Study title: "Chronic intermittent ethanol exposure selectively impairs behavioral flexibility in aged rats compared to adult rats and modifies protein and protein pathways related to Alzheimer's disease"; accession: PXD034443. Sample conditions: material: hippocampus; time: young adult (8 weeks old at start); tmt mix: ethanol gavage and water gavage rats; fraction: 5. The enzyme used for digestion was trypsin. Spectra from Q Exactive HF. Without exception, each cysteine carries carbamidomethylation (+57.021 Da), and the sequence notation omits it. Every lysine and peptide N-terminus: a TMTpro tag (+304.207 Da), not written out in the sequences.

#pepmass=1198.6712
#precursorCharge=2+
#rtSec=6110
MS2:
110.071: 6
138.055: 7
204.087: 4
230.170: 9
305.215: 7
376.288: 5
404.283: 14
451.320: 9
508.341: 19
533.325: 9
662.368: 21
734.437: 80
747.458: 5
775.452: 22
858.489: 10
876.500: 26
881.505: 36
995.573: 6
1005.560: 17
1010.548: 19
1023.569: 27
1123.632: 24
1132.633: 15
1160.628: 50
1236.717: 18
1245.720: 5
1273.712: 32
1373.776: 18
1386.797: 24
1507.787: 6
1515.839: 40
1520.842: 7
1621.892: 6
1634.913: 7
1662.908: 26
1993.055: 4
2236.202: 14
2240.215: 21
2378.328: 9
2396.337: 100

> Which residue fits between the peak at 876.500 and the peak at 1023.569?
Peak-to-peak difference 147.069; matches phenylalanine (F), residue mass 147.068.

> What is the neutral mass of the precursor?
By the relation M = (m/z − 1.00728) × 2, M is 2395.328 Da.

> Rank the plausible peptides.
VEELTFHLLEFPEGK
How sure: 0.99

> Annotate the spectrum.
451.320 y1, 508.341 y2, 734.437 y4, 881.505 y5, 1010.548 y6, 1123.632 y7, 1236.717 y8, 1373.776 y9, 1520.842 y10, 1621.892 y11, 1993.055 y14, 404.283 b1, 533.325 b2, 662.368 b3, 775.452 b4, 876.500 b5, 1023.569 b6, 1160.628 b7, 1273.712 b8, 1386.797 b9, 1515.839 b10, 1662.908 b11, 858.489 b5-H2O, 1005.560 b6-H2O, 376.288 a1, 747.458 a4, 995.573 a6, 1132.633 a7, 1245.720 a8, 1634.913 a11, 2396.337 p, 110.071 imm H, 305.215 whole tag

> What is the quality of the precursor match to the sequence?
That is an error of -0.2 ppm, since the calculated m/z is 1198.6715.

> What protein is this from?
Calcium-independent phospholipase A2-gamma (Pnpla8, D3ZRC4), residues 377 to 391; it is shared, with other genes numbering 1.